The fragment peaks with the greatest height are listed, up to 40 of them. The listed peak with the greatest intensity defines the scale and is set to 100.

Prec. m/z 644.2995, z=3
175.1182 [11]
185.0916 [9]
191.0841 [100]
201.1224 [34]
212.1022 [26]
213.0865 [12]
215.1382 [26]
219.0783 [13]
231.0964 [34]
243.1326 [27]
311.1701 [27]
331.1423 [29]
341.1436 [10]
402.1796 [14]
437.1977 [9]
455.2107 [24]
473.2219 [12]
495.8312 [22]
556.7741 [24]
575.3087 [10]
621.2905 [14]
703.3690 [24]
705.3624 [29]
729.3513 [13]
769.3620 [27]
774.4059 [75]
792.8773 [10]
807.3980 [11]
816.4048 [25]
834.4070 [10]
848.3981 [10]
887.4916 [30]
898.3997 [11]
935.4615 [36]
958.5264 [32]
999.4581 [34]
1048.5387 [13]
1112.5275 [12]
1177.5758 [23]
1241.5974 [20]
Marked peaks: 191.0841 is a(2), 219.0783 is b(2), 473.2219 is int TELE, 556.7741 is y(9)^2, 621.2905 is y(10)^2, 705.3624 is y(6)-CH4SO, 769.3620 is y(6), 792.8773 is y(13)^2, 834.4070 is y(7)-CH4SO, 848.3981 is y(14)-NH3^2, 898.3997 is y(7), 999.4581 is y(8), 1048.5387 is y(9)-CH4SO, 1112.5275 is y(9), 1177.5758 is y(10)-CH4SO, 1241.5974 is y(10)
Call: SMQTELEITEGM(ox)RFDK
Assignment confidence: probable
Modified residues: oxidation on M12
Molecular formula: C80H131N21O30S2
Explained intensity: 39%
Bond coverage: 7 of 15
Precursor neutral mass: 1929.877 Da
Order not fixed by the main ion series: S1-M2, T4-L6, G11-K16

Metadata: Digestion: trypsin. Source instrument: Q Exactive HF.